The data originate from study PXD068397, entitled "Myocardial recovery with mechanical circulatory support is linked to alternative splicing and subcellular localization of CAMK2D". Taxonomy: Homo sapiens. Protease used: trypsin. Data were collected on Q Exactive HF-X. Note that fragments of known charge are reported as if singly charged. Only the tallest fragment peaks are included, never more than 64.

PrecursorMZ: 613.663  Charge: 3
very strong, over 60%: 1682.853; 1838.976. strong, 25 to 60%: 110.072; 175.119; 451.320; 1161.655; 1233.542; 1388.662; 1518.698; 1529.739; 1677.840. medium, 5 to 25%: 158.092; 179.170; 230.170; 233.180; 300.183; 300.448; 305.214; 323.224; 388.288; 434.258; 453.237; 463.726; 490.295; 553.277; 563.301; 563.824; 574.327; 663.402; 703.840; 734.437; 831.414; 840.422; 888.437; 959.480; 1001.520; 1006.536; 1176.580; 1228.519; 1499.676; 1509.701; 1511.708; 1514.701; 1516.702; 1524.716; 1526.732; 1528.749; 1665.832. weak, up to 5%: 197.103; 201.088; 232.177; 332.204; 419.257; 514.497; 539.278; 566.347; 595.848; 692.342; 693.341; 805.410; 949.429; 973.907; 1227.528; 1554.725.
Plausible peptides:
- [TMTpro]-EEEGRAEAPDK[TMTpro] (confidence 99%)
Theoretical neutral mass: 1837.9667 Da
Intensity explained: 26%
Cleavages seen: 8 of 10
Protein: Microtubule-associated protein 1A (MAP1A, P78559)
Measured neutral mass: 1837.967 Da
Order not shown by the fragments: G4-R5, A6-E7
Explained peaks: 305.21 [intact tag], 332.20 [y3^2+], 434.26 [b1], 451.32 [y1], 453.24 [b5^2+], 553.28 [b7^2+], 563.30 [b2], 566.35 [y2], 574.33 [y8^2+], 663.40 [y3], 692.34 [b3], 734.44 [y4], 888.44 [b5-NH3], 959.48 [b6-NH3], 1176.58 [b8], 1388.66 [b10], 1838.98 [precursor]